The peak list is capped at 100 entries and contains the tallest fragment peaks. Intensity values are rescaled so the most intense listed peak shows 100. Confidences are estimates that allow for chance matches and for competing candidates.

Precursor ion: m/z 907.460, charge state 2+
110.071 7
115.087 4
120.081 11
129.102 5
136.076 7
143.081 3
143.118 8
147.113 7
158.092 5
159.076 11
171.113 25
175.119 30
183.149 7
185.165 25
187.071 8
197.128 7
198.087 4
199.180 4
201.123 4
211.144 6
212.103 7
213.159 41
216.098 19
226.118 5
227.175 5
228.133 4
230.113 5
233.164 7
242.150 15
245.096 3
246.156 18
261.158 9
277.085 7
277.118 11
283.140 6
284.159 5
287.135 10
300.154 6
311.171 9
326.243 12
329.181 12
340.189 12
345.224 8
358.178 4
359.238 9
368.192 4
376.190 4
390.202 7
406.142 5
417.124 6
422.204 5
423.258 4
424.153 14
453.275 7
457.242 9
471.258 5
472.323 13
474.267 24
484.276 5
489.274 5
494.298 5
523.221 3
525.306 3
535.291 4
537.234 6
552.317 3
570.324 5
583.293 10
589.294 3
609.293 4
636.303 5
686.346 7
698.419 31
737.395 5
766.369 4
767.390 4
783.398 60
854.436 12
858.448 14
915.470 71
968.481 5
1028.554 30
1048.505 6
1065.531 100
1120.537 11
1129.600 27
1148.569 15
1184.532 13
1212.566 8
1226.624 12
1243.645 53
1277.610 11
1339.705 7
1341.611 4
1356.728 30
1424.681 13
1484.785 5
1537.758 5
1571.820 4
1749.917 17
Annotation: 120.081 is imm(F), 158.092 is y1-NH3, 175.119 is y1, 185.165 is a2, 213.159 is b2, 283.140 is int. PNA, 300.154 is int. EAV, 326.243 is b3, 345.224 is y3, 390.202 is int. IFE, 406.142 is int. FEM(ox)-H2O, 424.153 is int. FEM(ox), 457.242 is y4-NH3, 474.267 is y4, 537.234 is int. IFEM(ox), 589.294 is y5, 686.346 is y6, 766.369 is y7-NH3, 783.398 is y7, 854.436 is y8, 968.481 is y9, 1048.505 is y10-NH3, 1065.531 is y10, 1148.569 is y11-CH4SO, 1212.566 is y11, 1277.610 is y12-CH4SO, 1341.611 is y12, 1424.681 is y13-CH4SO, 1537.758 is y14-CH4SO
Peptide: VLIFEM(ox)PNAPPDEAVR (99%)
Modifications: oxidation on M6 | Elemental formula: C81H128N20O25S | Bonds covered: 13 of 15 | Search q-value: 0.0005 | Protein's organism: Spodoptera frugiperda | Measured neutral mass: 1812.905 Da | Residues whose order the peaks leave open: V1-L2, A14-V15

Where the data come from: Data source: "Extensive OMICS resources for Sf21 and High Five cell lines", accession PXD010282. The study's record names Spodoptera frugiperda and Trichoplusia ni. Recorded for this sample: strain: Sf21; material: cells; extract: tryptic peptides, high pH reversed-phase prefractionated; method: MaxQuant Andromeda peak list, HCD FTMS. enzyme=trypsin. Fragments with a clear isotope pattern were recalculated as singly charged ions.